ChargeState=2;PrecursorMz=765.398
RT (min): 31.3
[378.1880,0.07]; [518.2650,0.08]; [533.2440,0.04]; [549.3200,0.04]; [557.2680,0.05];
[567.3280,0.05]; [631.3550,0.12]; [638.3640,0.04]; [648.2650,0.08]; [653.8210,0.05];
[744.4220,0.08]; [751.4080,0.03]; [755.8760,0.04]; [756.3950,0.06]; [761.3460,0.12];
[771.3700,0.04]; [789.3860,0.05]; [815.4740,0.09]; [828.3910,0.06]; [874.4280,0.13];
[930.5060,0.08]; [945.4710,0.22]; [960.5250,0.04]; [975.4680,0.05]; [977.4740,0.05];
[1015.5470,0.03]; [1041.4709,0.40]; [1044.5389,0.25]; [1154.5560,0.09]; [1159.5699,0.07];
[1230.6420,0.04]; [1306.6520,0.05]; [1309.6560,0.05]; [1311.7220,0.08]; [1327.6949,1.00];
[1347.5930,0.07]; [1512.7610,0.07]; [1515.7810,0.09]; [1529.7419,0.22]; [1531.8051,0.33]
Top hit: TTPSVVAILDNDER, 99%
Modifications: none | Chemical formula: C64H108N18O25 | Share of listed intensity explained: 41% | Backbone bonds with an ion: 7 of 13 | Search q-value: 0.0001 | Precursor neutral mass: 1528.781 Da
Ions assigned:
m/z 648.27: y5
m/z 756.40: precursor-H2O++
m/z 761.35: y6
m/z 874.43: y7
m/z 945.47: y8
m/z 1044.54: y9
m/z 1230.64: y11
m/z 1327.69: y12
Likely also present: AIDQEFGSFENFK (2+), giving y6 771.37, y7 828.39, y8 975.47, y11 1347.59

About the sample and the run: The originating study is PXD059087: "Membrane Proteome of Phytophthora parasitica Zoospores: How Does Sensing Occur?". Species of origin: Phytophthora nicotianae. Conditions of this sample: material: zoospore flagella membrane fraction; time: zoospore stage; medium: V8 liquid medium, then 2% water agar for 7 days, zoospores released in water; extract: membrane-enriched (Mem-PER), SDS-PAGE gel band in-gel tryptic digest. For digestion, trypsin was used. The instrument used was timsTOF Pro.